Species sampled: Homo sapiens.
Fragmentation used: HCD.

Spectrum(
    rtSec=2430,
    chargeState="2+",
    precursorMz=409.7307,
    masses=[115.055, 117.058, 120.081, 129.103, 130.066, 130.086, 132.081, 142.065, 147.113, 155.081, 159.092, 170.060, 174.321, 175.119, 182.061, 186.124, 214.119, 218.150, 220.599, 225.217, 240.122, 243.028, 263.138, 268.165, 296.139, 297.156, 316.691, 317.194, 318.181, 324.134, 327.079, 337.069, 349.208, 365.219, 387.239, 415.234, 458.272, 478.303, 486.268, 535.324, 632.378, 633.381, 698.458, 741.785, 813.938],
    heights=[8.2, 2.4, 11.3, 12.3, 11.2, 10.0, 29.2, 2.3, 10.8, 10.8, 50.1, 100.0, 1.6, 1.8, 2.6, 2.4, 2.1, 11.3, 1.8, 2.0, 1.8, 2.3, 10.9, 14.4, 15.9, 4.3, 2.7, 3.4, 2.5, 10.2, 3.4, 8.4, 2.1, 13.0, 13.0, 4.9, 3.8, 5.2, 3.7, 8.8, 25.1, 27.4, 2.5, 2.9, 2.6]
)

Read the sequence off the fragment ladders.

Converting the precursor at m/z 409.7307 (2+) to neutral mass gives 817.447 Da.

y ions read from the C-terminal end; the starting point is water plus a proton (19.018):
y1 147.113: +128.095 = K
y2 218.150: +71.037 = A
y3 365.219: +147.069 = F
y4 478.303: +113.084 = L/I
y5 535.324: +57.021 = G
y6 632.378: +97.054 = P
Gap from the last y ion to MH+: 186.08 = W

The peptide WPGLFAK is the match, with a theoretical mass of 817.449 Da. The mass differences alone cannot distinguish L from I.

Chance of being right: 99%
Marked peaks: immonium F (120.081) | y1-H2O (129.103) | y1-NH3 (130.086) | y1 (147.113) | immonium W (159.092) | y2 (218.150) | y5²⁺ (268.165) | y6²⁺ (316.691) | internal GLF (318.181) | y3 (365.219) | internal PGLF (415.234) | y4 (478.303) | internal PGLFA (486.268) | y5 (535.324) | y6 (632.378)